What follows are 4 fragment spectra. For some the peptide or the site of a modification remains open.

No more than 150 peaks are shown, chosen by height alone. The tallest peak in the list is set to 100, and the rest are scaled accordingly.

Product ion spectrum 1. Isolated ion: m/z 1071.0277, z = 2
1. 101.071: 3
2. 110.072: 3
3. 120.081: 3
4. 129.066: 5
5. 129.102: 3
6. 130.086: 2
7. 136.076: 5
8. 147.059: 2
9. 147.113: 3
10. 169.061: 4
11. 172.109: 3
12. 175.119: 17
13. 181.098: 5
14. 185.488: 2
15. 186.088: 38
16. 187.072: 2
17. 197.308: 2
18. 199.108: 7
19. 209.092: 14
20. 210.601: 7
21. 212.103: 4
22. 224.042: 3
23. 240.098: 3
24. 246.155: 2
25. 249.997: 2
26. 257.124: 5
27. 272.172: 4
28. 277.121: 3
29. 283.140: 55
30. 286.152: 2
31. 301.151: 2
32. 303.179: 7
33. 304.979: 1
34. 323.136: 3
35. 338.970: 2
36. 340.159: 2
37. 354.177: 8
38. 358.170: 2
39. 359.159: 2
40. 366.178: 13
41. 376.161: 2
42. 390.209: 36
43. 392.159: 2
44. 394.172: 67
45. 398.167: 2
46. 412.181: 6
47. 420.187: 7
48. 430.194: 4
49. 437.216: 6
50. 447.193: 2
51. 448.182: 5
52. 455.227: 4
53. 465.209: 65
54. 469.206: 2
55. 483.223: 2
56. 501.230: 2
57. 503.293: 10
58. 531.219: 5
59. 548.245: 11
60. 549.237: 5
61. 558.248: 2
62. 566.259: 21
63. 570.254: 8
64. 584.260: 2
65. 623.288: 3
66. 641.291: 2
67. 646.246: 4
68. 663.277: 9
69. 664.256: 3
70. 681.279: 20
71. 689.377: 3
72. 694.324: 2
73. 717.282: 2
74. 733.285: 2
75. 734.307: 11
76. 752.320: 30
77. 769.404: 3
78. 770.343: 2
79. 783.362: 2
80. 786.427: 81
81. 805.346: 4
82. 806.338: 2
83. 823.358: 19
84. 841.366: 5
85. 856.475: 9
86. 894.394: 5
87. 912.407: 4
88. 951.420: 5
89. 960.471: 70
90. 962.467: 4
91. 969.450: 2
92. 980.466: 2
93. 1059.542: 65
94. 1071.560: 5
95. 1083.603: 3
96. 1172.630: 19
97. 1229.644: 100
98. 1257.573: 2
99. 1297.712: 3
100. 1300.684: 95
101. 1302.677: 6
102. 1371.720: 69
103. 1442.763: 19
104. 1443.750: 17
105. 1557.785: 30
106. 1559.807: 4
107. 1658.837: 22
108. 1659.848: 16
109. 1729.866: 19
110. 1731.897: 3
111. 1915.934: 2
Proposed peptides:
#1 EPGQATDAAAGIVC[+71.0371]PWLSQR [fairly high]
Peaks accounted for: immonium Q at 101.071, AG internal at 129.066, y_1+ at 175.119, GQ internal at 186.088, DA internal at 187.072, a_2+ at 199.108, b_2-H2O+ at 209.092, GQA internal at 257.124, PGQ internal at 283.140, y_2-NH3+ at 286.152, QAT internal at 301.151, y_2+ at 303.179, PGQA internal at 354.177, GQAT internal at 358.170, ATDA internal at 359.159, y_3+ at 390.209, b_4-H2O+ at 394.172, b_4+ at 412.181, a_5+ at 455.227, b_5-H2O+ at 465.209, b_5+ at 483.223, y_4+ at 503.293, b_6-H2O+ at 566.259, PGQATD internal at 570.254, b_6+ at 584.260, b_7-H2O+ at 681.279, y_5+ at 689.377, b_8-H2O+ at 752.320, y_6-NH3+ at 769.404, b_8+ at 770.343, y_6+ at 786.427, b_9-H2O+ at 823.358, b_9+ at 841.366, b_10-H2O+ at 894.394, b_10+ at 912.407, b_11-H2O+ at 951.420, y_7+ at 960.471, y_8+ at 1059.542, y_9+ at 1172.630, y_10+ at 1229.644, y_11+ at 1300.684, y_12+ at 1371.720, y_13+ at 1442.763, y_14+ at 1557.785, y_15+ at 1658.837, y_15+ isotope at 1659.848, y_16+ at 1729.866

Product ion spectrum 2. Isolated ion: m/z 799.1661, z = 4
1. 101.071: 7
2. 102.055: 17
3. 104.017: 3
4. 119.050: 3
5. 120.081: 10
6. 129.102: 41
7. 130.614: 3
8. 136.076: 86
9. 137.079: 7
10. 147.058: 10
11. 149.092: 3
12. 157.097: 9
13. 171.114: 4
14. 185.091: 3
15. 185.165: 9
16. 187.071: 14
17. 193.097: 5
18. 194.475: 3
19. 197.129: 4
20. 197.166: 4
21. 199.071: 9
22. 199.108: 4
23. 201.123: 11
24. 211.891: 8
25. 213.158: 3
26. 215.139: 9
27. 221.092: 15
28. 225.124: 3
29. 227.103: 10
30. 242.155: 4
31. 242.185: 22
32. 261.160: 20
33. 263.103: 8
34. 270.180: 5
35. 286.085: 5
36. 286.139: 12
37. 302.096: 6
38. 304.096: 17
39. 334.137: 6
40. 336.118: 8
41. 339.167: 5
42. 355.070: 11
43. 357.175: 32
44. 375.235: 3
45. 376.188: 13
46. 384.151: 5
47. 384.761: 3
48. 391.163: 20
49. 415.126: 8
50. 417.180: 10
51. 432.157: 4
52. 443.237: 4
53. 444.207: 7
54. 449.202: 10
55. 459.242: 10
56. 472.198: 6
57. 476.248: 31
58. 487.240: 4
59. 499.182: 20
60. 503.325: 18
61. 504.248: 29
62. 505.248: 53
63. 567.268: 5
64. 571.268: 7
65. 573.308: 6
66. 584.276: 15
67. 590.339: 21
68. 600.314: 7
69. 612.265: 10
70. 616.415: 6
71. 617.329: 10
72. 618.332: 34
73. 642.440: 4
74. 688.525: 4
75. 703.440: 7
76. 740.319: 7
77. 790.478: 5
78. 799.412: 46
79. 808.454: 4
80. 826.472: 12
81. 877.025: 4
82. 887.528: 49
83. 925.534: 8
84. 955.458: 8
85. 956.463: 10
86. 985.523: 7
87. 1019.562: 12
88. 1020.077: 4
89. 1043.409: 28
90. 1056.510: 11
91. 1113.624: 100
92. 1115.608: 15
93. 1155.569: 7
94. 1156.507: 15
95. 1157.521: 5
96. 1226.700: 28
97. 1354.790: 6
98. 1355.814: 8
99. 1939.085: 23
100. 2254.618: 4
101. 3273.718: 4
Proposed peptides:
#1 YGYDIQC[+71.0371]EIVGEDGIIKLPEPSSISLRK [fairly high]
Peaks accounted for: immonium Q at 101.071, immonium E at 102.055, y_1-H2O+ at 129.102, immonium Y at 136.076, immonium Y isotope at 137.079, a_2+ at 193.097, b_2+ at 221.092, IVG internal at 270.180, VGE internal at 286.139, GED internal at 302.096, GYD internal at 336.118, DIQ internal at 357.175, b_3+ at 384.151, C[+71.0371]EI internal at 417.180, GYDI internal at 449.202, b_4+ at 499.182, y_4+ at 503.325, b_5+ at 612.265, y_5+ at 616.415, y_6+ at 703.440, b_6+ at 740.319, y_7+ at 790.478, y_16++ at 877.025, y_8+ at 887.528, y_19++ at 1019.562, b_8+ at 1043.409, y_10+ at 1113.624, b_9+ at 1156.507, y_11+ at 1226.700, y_12+ at 1354.790, y_18+ at 1939.085

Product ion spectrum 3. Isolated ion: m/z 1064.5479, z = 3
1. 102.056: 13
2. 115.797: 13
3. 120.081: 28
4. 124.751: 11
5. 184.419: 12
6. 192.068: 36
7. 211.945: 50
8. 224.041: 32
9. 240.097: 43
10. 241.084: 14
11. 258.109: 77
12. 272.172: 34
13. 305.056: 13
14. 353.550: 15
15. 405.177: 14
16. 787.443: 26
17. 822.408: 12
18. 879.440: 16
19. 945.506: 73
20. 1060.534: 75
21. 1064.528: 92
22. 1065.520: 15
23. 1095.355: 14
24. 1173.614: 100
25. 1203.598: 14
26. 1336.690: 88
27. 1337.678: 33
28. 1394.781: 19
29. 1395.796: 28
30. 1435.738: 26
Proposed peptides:
#1 EQFPILHQQVNGHDLVYLDSAATSQKPR [fairly high]
Formula: C141H219N41O44; Theoretical neutral mass: 3190.6160 Da
Peaks accounted for: a_1+ at 102.056, immonium F at 120.081, b_2-H2O+ at 240.097, b_2-NH3+ at 241.084, b_2+ at 258.109, y_2+ at 272.172, b_3+ at 405.177, y_7+ at 787.443, b_14++ at 822.408, y_9+ at 945.506, y_10+ at 1060.534, y_11+ at 1173.614, b_10-NH3+ at 1203.598, y_12+ at 1336.690, y_13+ at 1435.738

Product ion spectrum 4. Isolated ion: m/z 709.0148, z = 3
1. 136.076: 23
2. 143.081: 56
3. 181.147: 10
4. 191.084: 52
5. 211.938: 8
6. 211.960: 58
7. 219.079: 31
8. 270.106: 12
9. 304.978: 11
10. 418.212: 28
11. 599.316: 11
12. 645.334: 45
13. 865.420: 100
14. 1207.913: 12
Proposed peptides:
#1 SMESAIEIGQTLGYINC[+71.0371]PK [low]
Peaks accounted for: immonium Y at 136.076, a_2+ at 191.084, b_2+ at 219.079, y_3+ at 418.212, y_5+ at 645.334, y_7+ at 865.420

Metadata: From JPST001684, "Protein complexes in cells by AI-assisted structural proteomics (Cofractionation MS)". The sample derives from Bacillus subtilis subsp. subtilis str. 168. B. subtilis 168 cells crosslinked in cell with DSSO or untreated, lysed, native size-exclusion co-fractionation, trypsin digestion, C18 cleanup; label-free LC-MS/MS on Q Exactive HF with Ultimate 3000, 90 min gradient; MaxQuant peak lists. Digestion enzyme: trypsin.